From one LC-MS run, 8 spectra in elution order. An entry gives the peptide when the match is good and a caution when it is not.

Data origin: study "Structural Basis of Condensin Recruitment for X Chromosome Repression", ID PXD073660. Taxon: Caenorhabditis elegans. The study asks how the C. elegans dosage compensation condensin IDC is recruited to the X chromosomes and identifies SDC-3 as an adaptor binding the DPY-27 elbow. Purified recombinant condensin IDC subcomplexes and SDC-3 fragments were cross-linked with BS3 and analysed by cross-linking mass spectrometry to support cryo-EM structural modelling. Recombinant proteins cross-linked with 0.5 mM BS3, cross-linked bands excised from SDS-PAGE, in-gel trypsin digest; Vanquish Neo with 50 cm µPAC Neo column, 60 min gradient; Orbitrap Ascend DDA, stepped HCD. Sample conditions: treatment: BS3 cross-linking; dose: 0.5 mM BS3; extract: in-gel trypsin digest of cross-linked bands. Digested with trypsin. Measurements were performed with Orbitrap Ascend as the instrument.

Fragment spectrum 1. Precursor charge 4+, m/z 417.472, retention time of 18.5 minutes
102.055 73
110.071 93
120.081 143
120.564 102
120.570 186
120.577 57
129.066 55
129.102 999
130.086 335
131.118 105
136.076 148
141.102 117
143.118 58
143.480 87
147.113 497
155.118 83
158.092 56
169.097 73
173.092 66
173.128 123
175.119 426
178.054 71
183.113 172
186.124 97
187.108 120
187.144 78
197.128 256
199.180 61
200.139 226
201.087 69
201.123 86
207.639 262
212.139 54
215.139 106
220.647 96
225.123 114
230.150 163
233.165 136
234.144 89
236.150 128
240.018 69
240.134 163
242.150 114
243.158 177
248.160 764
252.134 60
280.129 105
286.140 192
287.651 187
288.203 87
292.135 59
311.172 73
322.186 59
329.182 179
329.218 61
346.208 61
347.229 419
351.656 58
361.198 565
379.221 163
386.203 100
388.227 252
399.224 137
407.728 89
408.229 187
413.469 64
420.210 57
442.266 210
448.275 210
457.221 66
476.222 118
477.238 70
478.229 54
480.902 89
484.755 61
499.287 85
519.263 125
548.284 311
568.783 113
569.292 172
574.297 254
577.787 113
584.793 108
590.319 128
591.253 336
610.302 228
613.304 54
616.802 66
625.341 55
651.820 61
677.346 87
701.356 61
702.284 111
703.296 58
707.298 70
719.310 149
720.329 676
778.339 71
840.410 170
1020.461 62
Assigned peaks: 147.113 y1+ +K, 248.160 y2+ +T, 347.229 y3+ +V, 448.275 y4+ +T, 677.346 y6+ +ND, 840.410 y7+ +Y, 484.755 y8++ +K, 577.787 y9++ +E(+57.02), 613.304 y10++ +A, 200.139 b2+ +AK, 329.182 b3+ +E, 442.266 b4+ +I, 610.302 b10++, 129.102 y1-H2O+, 130.086 y1-NH3+, 230.150 y2-H2O+, 329.218 y3-H2O+, 568.783 y9-H2O++, 183.113 b2-NH3+, 311.172 b3-H2O+, 651.820 b11-H2O++, 701.356 b12-H2O++, 386.203 int AE(+57.02)K, 478.229 int E(+57.02)KY, 499.287 int IAE(+57.02)K, 102.055 Imm-E, 136.076 Imm-Y
Best hit: AKEIAE(+57.02)KYNDTVTK
Conf.: 0.55
Runners-up: AKEIAEK(+57.02)YNDTVTK, 0.20
The peaks do not settle the modification site.

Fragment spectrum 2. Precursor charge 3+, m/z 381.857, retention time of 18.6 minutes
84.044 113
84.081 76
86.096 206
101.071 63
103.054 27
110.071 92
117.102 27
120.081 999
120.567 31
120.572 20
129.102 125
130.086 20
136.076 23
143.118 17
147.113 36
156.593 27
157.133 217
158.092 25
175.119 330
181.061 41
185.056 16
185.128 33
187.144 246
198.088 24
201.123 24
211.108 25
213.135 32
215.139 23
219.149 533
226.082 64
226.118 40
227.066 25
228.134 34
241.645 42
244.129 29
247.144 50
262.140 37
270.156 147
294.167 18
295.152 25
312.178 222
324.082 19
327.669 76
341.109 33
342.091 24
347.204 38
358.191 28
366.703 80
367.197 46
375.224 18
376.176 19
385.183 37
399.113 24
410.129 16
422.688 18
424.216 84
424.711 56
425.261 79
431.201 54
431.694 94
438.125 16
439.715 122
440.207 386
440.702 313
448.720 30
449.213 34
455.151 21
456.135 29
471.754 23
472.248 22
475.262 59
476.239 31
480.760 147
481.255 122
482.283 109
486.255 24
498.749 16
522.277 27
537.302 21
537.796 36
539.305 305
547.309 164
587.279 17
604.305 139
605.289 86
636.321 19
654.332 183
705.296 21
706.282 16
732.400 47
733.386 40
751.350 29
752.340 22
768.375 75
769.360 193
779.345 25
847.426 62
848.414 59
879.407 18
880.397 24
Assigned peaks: 175.119 y1+ +R, 312.178 y2+ +H, 156.593 y2++, 425.261 y3+ +L, 213.135 y3++, 482.283 y4+ +G, 241.645 y4++, 539.305 y5+ +G, 270.156 y5++, 654.332 y6+ +D, 327.669 y6++, 769.360 y7+ +N(+0.98), 385.183 y7++, 449.213 y8++ +Q, 498.749 y9++ +V, 247.144 b2+ +FV, 158.092 y1-NH3+, 294.167 y2-H2O+, 295.152 y2-NH3+, 522.277 y5-NH3+, 636.321 y6-H2O+, 751.350 y7-H2O+, 879.407 y8-H2O+, 880.397 y8-NH3+, 440.207 y8-H2O++, 440.702 y8-NH3++, 219.149 a2+, 347.204 a3+, 376.176 p-NH3+++, 228.134 int VQ, 84.044 Imm-Q-NH3, 86.096 Imm-L/I, 101.071 Imm-Q, 110.071 Imm-H, 120.081 Imm-F
Best hit: FVQN(+0.98)DGGLHR
Conf.: 0.95
Matched intensity: 59%

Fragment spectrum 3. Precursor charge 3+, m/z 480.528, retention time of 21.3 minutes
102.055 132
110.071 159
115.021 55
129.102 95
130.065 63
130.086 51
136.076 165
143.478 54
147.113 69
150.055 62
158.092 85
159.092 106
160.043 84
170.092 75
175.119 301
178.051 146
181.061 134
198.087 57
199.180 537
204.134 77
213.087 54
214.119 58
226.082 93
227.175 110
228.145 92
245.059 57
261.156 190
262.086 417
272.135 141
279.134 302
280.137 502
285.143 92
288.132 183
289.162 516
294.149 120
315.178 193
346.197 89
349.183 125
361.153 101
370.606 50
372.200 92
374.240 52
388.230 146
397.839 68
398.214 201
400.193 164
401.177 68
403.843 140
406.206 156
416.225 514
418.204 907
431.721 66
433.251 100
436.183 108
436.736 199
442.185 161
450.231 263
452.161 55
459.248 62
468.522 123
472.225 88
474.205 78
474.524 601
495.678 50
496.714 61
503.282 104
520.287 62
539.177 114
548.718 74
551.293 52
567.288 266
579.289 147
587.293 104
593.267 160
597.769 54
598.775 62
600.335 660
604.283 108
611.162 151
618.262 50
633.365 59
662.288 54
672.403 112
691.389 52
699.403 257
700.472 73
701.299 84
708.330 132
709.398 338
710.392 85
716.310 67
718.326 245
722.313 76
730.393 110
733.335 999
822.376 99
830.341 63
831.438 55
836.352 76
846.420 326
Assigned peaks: 175.119 y1+ +R, 349.183 y3+ +SS, 450.231 y4+ +T, 587.293 y5+ +H, 294.149 y5++, 548.718 y9++, 403.843 y10+++ +I, 442.185 y11+++ +D, 611.162 b5+, 495.678 b8++ +EIH, 158.092 y1-NH3+, 285.143 y5-H2O++, 406.206 y7-H2O++, 474.524 p-H2O+++, 102.055 Imm-E, 110.071 Imm-H
Best hit: DDINDEIHTSSR + a calcium ion in place of two protons (+37.947 Da) (site open)
Conf.: 0.40

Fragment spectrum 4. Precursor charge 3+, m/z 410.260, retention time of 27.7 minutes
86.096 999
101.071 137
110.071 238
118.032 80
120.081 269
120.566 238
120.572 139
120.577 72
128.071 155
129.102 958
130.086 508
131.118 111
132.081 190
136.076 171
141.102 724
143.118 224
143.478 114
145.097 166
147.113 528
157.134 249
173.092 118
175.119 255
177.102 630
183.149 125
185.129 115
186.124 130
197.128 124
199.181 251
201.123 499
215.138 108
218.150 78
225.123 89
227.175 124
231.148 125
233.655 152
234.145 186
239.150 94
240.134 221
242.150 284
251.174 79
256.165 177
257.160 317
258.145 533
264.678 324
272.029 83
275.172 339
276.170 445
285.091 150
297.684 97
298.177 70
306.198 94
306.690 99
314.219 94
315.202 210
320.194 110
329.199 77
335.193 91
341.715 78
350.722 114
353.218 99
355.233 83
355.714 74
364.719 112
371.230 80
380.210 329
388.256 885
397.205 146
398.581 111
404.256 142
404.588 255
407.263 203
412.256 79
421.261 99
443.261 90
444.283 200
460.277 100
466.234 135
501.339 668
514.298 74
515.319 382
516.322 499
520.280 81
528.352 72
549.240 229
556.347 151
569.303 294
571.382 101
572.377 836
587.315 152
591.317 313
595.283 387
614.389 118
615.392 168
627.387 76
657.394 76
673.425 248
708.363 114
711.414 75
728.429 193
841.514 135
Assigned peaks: 147.113 y1+ +K, 275.172 y2+ +Q, 388.256 y3+ +L, 501.339 y4+ +L, 251.174 y4++, 572.377 y5+ +A, 673.425 y6+ +T, 314.219 b2+ +K(+57.02)K, 443.261 b3+ +E, 556.347 b4+ +L, 657.394 b5+ +T, 329.199 b5++, 728.429 b6+ +A, 364.719 b6++, 841.514 b7+ +L, 421.261 b7++, 129.102 y1-H2O+, 130.086 y1-NH3+, 257.160 y2-H2O+, 258.145 y2-NH3+, 371.230 y3-NH3+, 320.194 b5-H2O++, 355.714 b6-H2O++, 412.256 b7-H2O++, 528.352 a4+, 404.256 p-H2O+++, 404.588 p-NH3+++, 355.233 int LLQ, 86.096 Imm-L/I, 101.071 Imm-Q
Best hit: K(+57.02)KELTALLQK
Conf.: 0.70
Runners-up: (+57.02)-KKELTALLQK, 0.15; KK(+57.02)ELTALLQK, 0.05
The peaks do not settle the modification site.

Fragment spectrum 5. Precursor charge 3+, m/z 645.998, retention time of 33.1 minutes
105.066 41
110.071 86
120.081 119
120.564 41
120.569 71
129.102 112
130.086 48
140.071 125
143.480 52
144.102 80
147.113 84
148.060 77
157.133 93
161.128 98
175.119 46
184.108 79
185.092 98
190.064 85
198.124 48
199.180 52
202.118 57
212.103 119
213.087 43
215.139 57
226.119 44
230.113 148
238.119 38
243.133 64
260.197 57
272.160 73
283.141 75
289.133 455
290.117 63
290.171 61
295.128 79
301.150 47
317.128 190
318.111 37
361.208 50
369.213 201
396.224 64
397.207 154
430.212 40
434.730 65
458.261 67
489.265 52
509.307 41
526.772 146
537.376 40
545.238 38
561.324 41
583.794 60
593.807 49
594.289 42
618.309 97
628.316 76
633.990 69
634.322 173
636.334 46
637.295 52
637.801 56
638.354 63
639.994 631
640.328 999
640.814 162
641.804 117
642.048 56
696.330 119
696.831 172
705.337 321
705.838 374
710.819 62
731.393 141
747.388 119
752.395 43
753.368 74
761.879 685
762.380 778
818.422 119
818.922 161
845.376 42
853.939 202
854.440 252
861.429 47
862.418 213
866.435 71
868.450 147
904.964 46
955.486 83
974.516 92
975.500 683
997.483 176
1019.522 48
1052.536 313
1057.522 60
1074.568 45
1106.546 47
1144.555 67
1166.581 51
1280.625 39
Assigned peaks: 147.113 y1+ +K, 290.171 y2+ +E(+14.02), 361.208 y3+ +A, 489.265 y4+ +Q, 618.309 y5+ +E, 731.393 y6+ +L, 868.450 y7+ +H, 434.730 y7++, 955.486 y8+ +S, 1052.536 y9+ +P, 526.772 y9++, 1166.581 y10+ +N, 583.794 y10++, 1280.625 y11+ +N, 640.814 y11++, 705.337 y12++ +E, 761.879 y13++ +I, 818.422 y14++ +I, 853.939 y15++ +A, 230.113 b2+ +QT, 301.150 b3+ +A, 129.102 y1-H2O+, 130.086 y1-NH3+, 272.160 y2-H2O+, 696.330 y12-H2O++, 212.103 b2-H2O+, 213.087 b2-NH3+, 283.141 b3-H2O+, 396.224 b4-H2O+, 397.207 b4-NH3+, 509.307 b5-H2O+, 638.354 b6-H2O+, 752.395 b7-H2O+, 866.435 b8-H2O+, 594.289 b11-H2O++, 202.118 a2+, 639.994 p-H2O+++, 640.328 p-NH3+++, 185.092 int PS, 215.139 int IE-CO, 243.133 int IE, 110.071 Imm-H, 696.831 y12-H2O++ isotope, 705.838 y12++ isotope, 762.380 y13++ isotope, 818.922 y14++ isotope, 854.440 y15++ isotope
Best hit: QTAIIENNPSHLEQAE(+14.02)K
Conf.: 0.90
Matched intensity: 61%

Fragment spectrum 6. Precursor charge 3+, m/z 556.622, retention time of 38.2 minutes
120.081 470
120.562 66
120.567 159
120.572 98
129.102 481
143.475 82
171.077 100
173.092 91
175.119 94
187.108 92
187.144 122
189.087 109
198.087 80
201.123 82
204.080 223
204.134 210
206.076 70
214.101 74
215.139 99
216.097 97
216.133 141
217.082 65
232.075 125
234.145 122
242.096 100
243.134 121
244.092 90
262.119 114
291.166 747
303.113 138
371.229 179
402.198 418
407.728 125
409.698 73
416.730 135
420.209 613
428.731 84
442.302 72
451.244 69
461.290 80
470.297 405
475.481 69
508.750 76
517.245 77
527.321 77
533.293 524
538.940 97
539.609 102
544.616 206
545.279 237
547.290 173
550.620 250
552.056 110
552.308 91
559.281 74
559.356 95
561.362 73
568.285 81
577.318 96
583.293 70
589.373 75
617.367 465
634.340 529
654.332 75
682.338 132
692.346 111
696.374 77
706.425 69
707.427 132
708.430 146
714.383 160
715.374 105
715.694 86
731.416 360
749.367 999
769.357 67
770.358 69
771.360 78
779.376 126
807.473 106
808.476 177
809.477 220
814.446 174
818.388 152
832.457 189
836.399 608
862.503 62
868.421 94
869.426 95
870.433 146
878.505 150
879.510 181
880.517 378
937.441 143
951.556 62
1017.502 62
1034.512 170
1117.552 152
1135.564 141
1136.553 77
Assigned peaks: 204.134 y1+ +K(+57.02), 291.166 y2+ +S, 420.209 y3+ +E, 533.293 y4+ +L, 634.340 y5+ +T, 749.367 y6+ +D, 836.399 y7+ +S, 937.441 y8+ +T, 371.229 b3+ +KLE, 470.297 b4+ +V, 617.367 b5+ +F, 832.457 b7+ +NT, 416.730 b7++, 1034.512 b9+ +SD, 1135.564 b10+ +T, 568.285 b10++, 187.108 y1-NH3+, 402.198 y3-H2O+, 818.388 y7-H2O+, 409.698 y7-H2O++, 517.245 y9-H2O++, 714.383 b6-NH3+, 814.446 b7-H2O+, 407.728 b7-H2O++, 451.244 b8-H2O++, 508.750 b9-H2O++, 1117.552 b10-H2O+, 559.281 b10-H2O++, 442.302 a4+, 589.373 a5+, 550.620 p-H2O+++, 171.077 int TS-H2O, 187.144 int TL-CO, 189.087 int TS, 198.087 int NT-H2O, 215.139 int TL, 216.097 int NT, 217.082 int DT, 243.134 int LE, 262.119 int FN, 120.081 Imm-F
Best hit: KLEVFNTSDTLESK(+57.02)
Conf.: 0.75

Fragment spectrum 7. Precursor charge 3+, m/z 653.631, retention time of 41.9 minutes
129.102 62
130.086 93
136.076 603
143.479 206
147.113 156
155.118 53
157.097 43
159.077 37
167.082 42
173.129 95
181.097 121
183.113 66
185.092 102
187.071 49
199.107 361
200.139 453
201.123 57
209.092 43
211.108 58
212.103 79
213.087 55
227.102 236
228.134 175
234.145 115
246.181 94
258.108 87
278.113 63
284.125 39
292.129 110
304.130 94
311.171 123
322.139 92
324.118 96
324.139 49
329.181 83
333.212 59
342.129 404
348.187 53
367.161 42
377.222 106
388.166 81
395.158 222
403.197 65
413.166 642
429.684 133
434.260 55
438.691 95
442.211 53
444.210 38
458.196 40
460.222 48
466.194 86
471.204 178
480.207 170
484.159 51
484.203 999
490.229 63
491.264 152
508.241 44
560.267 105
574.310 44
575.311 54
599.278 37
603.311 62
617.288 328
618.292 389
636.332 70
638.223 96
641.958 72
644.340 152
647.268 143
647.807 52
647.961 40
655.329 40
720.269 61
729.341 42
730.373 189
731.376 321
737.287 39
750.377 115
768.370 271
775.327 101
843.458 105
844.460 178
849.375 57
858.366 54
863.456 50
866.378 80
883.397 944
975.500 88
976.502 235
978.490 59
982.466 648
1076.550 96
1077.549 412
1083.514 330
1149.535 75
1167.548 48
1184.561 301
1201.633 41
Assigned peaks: 147.113 y1+ +K, 246.181 y2+ +V, 377.222 y3+ +M, 491.264 y4+ +N, 768.370 y6+ +NY, 883.397 y7+ +D, 982.466 y8+ +V, 1083.514 y9+ +T, 1184.561 y10+ +T, 227.102 b2+ +(+26.02)-EA, 342.129 b3+ +D, 413.166 b4+ +A, 484.203 b5+ +A, 647.268 b6+ +Y, 775.327 b7+ +Q, 129.102 y1-H2O+, 130.086 y1-NH3+, 866.378 y7-NH3+, 647.807 y11-H2O++, 729.341 y12-H2O++, 209.092 b2-H2O+, 324.118 b3-H2O+, 395.158 b4-H2O+, 466.194 b5-H2O+, 858.366 b8-H2O+, 199.107 a2+, 647.961 p-NH3+++, 159.077 int AD-CO, 173.129 int TV-CO, 183.113 int TV-H2O, 187.071 int AD, 201.123 int TV, 258.108 int ADA, 278.113 int NY, 292.129 int YQ, 136.076 Imm-Y
Best hit: (+26.02)-EADAAYQTTVDNYNMVK
Conf.: 0.85
Matched intensity: 54%

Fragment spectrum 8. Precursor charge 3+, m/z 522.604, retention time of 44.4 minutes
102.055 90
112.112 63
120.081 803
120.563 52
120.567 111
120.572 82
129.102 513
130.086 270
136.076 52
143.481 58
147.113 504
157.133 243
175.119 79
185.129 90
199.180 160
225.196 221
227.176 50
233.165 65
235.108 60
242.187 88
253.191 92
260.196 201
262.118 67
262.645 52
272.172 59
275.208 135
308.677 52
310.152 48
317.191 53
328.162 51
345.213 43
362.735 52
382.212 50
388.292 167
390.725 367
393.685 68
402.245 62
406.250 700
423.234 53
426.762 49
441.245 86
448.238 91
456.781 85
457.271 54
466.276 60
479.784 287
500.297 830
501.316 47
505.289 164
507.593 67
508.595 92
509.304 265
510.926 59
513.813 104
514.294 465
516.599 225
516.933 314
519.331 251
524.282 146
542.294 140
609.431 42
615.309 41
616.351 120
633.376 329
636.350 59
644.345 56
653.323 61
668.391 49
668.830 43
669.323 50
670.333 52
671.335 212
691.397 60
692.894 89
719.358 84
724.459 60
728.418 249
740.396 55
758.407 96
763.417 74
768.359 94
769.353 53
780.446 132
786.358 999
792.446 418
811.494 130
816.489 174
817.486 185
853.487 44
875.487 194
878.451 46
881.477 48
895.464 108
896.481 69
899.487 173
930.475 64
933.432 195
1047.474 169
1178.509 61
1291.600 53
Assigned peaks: 147.113 y1+ +K, 275.208 y2+ +K, 388.292 y3+ +L, 519.331 y4+ +M, 633.376 y5+ +N, 317.191 y5++, 780.446 y6+ +F, 390.725 y6++, 895.464 y7+ +D, 448.238 y7++, 328.162 b2+ +(+42.01)-ER, 441.245 b3+ +I, 542.294 b4+ +T, 671.335 b5+ +E, 786.358 b6+ +D, 393.685 b6++, 933.432 b7+ +F, 1047.474 b8+ +N, 1178.509 b9+ +M, 1291.600 b10+ +L, 129.102 y1-H2O+, 130.086 y1-NH3+, 616.351 y5-NH3+, 308.677 y5-NH3++, 763.417 y6-NH3+, 382.212 y6-NH3++, 878.451 y7-NH3+, 310.152 b2-H2O+, 423.234 b3-H2O+, 524.282 b4-H2O+, 262.645 b4-H2O++, 653.323 b5-H2O+, 768.359 b6-H2O+, 516.599 p-H2O+++, 516.933 p-NH3+++, 242.187 int LK, 262.118 int FN, 102.055 Imm-E, 120.081 Imm-F
Best hit: (+42.01)-ERITEDFNMLKK
Conf.: 0.75